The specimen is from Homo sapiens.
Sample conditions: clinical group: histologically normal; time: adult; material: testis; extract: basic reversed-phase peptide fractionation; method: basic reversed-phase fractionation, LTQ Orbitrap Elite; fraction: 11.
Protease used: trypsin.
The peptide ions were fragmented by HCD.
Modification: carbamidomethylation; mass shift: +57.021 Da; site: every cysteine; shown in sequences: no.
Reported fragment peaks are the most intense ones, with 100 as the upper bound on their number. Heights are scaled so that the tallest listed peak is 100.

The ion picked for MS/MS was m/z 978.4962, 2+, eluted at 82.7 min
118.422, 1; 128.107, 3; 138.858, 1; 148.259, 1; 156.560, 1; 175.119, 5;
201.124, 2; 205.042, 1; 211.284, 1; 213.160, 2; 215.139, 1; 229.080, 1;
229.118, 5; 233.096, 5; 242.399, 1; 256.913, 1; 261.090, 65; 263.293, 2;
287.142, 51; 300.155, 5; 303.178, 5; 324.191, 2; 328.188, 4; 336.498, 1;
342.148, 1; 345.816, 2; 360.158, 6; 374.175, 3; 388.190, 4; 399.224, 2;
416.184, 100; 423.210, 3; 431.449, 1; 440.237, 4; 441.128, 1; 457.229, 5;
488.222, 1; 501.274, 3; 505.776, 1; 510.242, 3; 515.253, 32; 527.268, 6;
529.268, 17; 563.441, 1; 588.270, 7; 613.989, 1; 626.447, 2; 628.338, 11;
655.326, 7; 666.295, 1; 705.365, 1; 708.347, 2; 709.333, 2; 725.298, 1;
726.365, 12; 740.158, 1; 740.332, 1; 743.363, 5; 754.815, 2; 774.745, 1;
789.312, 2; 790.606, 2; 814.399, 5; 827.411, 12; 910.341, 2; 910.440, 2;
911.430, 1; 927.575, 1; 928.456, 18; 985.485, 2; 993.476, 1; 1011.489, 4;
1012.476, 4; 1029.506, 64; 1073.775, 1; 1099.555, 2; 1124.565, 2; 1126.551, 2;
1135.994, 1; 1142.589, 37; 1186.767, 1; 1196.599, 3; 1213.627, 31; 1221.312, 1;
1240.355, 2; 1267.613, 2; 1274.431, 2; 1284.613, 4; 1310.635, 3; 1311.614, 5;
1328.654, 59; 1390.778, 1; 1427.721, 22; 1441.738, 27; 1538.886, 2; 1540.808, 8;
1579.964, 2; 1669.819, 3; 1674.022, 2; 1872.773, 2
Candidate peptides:
* (ac)-IMEIVDAITTTAQSHQR	secure, 99%
Elemental formula: C82H138N24O29S | Monoisotopic mass: 1954.9782 Da | Precursor mass error: -0.2 ppm | From protein: ATP-dependent 6-phosphofructokinase, muscle type (PFKM, P08237) | Residues: 185-201 | Order not shown by the fragments: I1-M2
Interpreted peaks:
175.119: y1
303.178: y2
440.237: y3
527.268: y4
655.326: y5
726.365: y6
827.411: y7
928.456: y8
1029.506: y9
515.253: y9++
1142.589: y10
1213.627: y11
1328.654: y12
1427.721: y13
1540.808: y14
287.142: b2
416.184: b3
529.268: b4
628.338: b5
743.363: b6
814.399: b7
423.210: y3-NH3
510.242: y4-NH3
708.347: y6-H2O
709.333: y6-NH3
910.440: y8-H2O
911.430: y8-NH3
1011.489: y9-H2O
1012.476: y9-NH3
1196.599: y11-NH3
1310.635: y12-H2O
705.365: y13-H2O++
128.107: a1
388.190: a3
501.274: a4
213.160: internal IV
215.139: internal IT
233.096: internal ME-CO
261.090: internal ME
300.155: internal DAI
328.188: internal IVD
374.175: internal MEI
399.224: internal IVDA
457.229: internal EIVD